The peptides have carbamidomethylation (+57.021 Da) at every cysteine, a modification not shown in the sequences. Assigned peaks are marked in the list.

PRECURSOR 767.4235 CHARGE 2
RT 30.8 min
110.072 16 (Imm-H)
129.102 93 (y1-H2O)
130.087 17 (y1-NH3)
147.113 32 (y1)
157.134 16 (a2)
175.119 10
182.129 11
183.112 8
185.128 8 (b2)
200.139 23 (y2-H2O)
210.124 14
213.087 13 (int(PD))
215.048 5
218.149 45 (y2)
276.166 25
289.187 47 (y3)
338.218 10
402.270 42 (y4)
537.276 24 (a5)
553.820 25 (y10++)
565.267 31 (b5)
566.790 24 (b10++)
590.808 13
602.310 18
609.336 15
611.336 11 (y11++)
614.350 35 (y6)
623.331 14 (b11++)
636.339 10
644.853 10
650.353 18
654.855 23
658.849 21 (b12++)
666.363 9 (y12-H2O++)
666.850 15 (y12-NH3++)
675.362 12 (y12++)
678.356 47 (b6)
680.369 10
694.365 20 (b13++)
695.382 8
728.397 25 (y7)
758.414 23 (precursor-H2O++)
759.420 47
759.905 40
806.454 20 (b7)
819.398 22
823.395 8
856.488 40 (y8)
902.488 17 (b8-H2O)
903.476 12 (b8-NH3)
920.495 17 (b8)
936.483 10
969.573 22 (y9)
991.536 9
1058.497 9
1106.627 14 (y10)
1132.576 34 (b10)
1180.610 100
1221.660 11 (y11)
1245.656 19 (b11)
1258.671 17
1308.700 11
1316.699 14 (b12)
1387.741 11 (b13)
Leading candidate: ALQDHLKNPDIAAK (very strong, 99%)
Molecular formula: C67H112N20O21
Calculated monoisotopic mass: 1532.8311 Da
Error: +0.9 ppm
Taxon: Nasonia vitripennis
Order taken from the database: A1-L2, P9-D10

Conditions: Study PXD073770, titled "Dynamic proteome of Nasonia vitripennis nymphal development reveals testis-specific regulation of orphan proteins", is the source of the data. Material from Nasonia vitripennis was analysed. The digestion used trypsin. What were the spectra measured on? Q Exactive HF.